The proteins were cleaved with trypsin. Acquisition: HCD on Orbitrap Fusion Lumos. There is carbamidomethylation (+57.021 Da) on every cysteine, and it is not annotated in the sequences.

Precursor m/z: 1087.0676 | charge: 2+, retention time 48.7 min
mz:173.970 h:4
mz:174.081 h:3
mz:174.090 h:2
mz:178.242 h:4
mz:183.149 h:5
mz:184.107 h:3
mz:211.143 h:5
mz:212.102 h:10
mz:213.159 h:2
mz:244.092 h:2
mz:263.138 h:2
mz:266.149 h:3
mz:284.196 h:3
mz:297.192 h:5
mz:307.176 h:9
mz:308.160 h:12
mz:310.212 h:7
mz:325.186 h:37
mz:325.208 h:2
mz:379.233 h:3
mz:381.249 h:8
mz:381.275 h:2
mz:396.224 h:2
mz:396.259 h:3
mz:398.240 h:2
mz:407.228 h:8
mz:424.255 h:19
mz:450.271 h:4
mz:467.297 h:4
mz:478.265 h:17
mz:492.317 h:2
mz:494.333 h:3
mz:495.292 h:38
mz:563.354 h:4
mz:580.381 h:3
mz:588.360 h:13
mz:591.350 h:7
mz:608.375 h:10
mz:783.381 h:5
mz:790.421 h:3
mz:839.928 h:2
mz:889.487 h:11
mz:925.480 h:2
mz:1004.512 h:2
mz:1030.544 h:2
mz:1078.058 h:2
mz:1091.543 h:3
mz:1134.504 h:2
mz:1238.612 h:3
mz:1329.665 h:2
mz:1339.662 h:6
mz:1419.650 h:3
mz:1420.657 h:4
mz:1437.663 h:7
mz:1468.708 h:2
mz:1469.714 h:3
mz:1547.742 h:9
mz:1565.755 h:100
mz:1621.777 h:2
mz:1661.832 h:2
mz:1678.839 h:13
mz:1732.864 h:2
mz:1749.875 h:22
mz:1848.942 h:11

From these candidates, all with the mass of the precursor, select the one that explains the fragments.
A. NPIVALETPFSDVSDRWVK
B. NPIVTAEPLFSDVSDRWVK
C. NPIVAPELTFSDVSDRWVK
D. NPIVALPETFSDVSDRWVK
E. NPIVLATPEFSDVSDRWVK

Option D: NPIVALPETFSDVSDRWVK. Series b and y, matched ions: 17 for A, 11 for B, 15 for C, 19 for D and 14 for E.

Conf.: very strong, 99%
Marked peaks: 588.36 [y4+], 790.42 [y6+], 889.49 [y7+], 1004.51 [y8+], 1091.54 [y9+], 1238.61 [y10+], 1339.66 [y11+], 1468.71 [y12+], 1565.76 [y13+], 783.38 [y13++], 1678.84 [y14+], 839.93 [y14++], 1749.88 [y15+], 1848.94 [y16+], 212.10 [b2+], 325.19 [b3+], 424.26 [b4+], 495.29 [b5+], 608.38 [b6+], 1547.74 [y13-H2O+], 1732.86 [y15-NH3+], 307.18 [b3-H2O+], 308.16 [b3-NH3+], 407.23 [b4-NH3+], 478.27 [b5-NH3+], 591.35 [b6-NH3+], 184.11 [a2+], 297.19 [a3+], 396.26 [a4+], 467.30 [a5+], 580.38 [a6+], 1078.06 [p-H2O++], 183.15 [internal-PI-CO], 211.14 [internal-PI], 213.16 [internal-IV], 284.20 [internal-IVA], 310.21 [internal-PIV], 381.25 [internal-PIVA], 494.33 [internal-PIVAL], 1469.71 [y12+ M+1]